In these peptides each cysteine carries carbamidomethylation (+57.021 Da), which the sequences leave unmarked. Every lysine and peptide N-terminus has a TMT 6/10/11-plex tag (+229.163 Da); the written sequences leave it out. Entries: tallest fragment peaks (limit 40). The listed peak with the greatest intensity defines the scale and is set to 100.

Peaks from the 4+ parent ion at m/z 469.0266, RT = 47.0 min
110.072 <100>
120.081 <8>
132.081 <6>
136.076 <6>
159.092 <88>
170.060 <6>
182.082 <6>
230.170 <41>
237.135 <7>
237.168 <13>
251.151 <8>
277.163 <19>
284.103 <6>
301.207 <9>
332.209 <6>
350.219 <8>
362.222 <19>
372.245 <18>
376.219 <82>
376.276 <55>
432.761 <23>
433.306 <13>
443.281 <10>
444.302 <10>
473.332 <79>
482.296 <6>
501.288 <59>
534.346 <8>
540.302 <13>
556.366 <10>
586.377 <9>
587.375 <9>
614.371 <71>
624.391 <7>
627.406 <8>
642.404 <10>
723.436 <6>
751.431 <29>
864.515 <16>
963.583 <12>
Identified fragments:
376.276  y1
473.332  y2
237.168  y2^2
587.375  y3
301.207  b1
372.245  b2
501.288  b3
614.371  b4
751.431  b5
376.219  b5^2
864.515  b6
432.761  b6^2
963.583  b7
482.296  b7^2
586.377  a4
723.436  a5
237.135  internal VH
251.151  internal LH
350.219  internal HLV
110.072  imm H
159.092  imm W
230.170  intact tag
Peptide: AAELHLVHWNPK
Reliability: 0.99
Other possibilities: nothing close
Modifications: only the fixed ones
Calculated monoisotopic mass: 1872.0776 Da
Error: -0.2 ppm
Intensity explained: 81%
Cleavages seen: 10 of 11
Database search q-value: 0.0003
From protein: Carbonic anhydrase 3 (Ca3, P16015)
Species: Mus musculus
Measured neutral mass: 1872.077 Da
Residues whose order the peaks leave open: H8-W9

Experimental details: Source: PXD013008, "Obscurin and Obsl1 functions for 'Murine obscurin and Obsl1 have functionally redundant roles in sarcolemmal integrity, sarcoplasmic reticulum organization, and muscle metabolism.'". Organism: Mus musculus. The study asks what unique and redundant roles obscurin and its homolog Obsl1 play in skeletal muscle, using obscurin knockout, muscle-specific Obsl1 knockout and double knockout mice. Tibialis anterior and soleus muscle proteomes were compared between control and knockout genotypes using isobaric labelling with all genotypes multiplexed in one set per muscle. The peptides result from digestion with trypsin. The instrument in this experiment was LTQ Orbitrap Elite; ions were fragmented by HCD.